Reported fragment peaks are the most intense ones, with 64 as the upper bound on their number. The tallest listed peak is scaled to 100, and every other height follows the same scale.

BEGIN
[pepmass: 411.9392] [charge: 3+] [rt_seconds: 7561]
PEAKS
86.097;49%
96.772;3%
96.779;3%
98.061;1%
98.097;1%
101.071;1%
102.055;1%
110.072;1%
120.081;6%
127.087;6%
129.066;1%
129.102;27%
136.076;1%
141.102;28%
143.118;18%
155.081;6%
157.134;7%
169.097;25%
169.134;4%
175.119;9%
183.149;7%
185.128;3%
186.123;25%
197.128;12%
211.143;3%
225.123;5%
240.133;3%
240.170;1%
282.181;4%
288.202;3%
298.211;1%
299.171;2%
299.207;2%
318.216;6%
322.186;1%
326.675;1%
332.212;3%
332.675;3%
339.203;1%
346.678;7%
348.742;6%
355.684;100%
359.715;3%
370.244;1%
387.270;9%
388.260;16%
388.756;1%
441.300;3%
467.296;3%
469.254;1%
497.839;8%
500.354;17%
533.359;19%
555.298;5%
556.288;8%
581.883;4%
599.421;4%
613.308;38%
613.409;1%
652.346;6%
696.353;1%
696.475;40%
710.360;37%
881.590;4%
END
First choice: APALGKPVLVLR
Probability correct: 0.99
Alternatives: none in contention
Elemental formula: C58H104N16O13 | Monoisotopic mass: 1232.7969 Da | Neutral mass: 1232.796 Da
Interpreted peaks:
175.119  y1
288.202  y2
387.270  y3
500.354  y4
599.421  y5
696.475  y6
348.742  y6²⁺
881.590  y8
441.300  y8²⁺
497.839  y9²⁺
533.359  y10²⁺
581.883  y11²⁺
388.260  y11³⁺
169.097  b2
240.133  b3
370.244  y3-NH3
141.102  a2
282.181  internal PAL
299.207  internal LGK
339.203  internal PALG
467.296  internal PALGK
86.097  immonium L/I

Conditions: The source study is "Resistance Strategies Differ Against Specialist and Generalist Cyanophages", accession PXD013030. Recorded for this sample: organism: Synechococcus; treatment: cyanophage infection. enzyme=trypsin. Recorded with HCD fragmentation (instrument: Q Exactive).